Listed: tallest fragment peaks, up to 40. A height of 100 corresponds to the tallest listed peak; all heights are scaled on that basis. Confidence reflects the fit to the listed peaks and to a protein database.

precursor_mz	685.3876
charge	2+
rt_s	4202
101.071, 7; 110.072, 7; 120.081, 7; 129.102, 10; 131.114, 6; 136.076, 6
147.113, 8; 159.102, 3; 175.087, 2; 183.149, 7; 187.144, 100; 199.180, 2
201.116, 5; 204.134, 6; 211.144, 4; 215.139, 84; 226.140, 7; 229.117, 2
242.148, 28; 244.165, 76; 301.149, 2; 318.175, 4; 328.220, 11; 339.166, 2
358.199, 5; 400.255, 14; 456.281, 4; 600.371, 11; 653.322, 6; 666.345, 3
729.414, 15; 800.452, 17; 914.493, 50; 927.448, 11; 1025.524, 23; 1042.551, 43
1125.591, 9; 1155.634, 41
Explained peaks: 147.11 [y1 +K], 244.17 [y2 +P], 400.26 [y4 +GV], 600.37 [y6 +SI], 729.41 [y7 +E], 800.45 [y8 +A], 914.49 [y9 +N], 1042.55 [y10 +Q], 1155.63 [y11 +I], 215.14 [b2 +TI], 328.22 [b3 +I], 456.28 [b4 +Q], 129.10 [y1-H2O], 1025.52 [y10-NH3], 187.14 [a2], 242.15 [int IQ], 101.07 [imm(Q)]
First choice: TIIQNAESIGVPK
Confidence: 0.99
Alternatives: none in contention
Elemental formula: C60H104N16O20; Calculated monoisotopic mass: 1368.7613 Da; Matched intensity: 83%; Bond coverage: 9 of 12; Precursor neutral mass: 1368.761 Da

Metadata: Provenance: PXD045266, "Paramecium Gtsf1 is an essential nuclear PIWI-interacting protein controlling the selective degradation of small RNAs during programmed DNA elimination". Species sampled: Paramecium triaurelia. Sample details: strain: 51; material: whole cells; time: about 1.5 h before onset of autogamy; extract: anti-FLAG immunoprecipitation. Digestion enzyme: trypsin. Spectrometer: LTQ Orbitrap Elite.